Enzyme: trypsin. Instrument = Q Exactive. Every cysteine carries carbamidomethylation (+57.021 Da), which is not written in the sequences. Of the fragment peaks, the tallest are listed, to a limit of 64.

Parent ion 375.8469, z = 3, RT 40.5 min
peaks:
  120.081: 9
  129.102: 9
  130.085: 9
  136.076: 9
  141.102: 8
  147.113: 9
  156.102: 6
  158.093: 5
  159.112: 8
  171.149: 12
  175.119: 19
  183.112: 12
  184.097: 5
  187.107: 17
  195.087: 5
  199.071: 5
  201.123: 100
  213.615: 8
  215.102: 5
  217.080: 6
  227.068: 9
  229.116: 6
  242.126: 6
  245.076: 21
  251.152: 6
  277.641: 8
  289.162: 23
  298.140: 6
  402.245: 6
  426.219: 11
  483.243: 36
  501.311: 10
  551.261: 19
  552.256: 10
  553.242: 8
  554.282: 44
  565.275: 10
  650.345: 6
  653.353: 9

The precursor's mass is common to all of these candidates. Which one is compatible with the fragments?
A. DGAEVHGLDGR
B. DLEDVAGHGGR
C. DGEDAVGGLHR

B, i.e. DLEDVAGHGGR.

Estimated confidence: 99%
Peak assignments:
175.119: y1 +R
289.162: y3 +GG
426.219: y4 +H
213.615: y4++
483.243: y5 +G
242.126: y5++
554.282: y6 +A
277.641: y6++
653.353: y7 +V
229.116: b2 +DL
158.093: y1-NH3
201.123: a2
187.107: int. DV-CO
195.087: int. GH
215.102: int. DV
217.080: int. ED-CO
227.068: int. ED-H2O
245.076: int. ED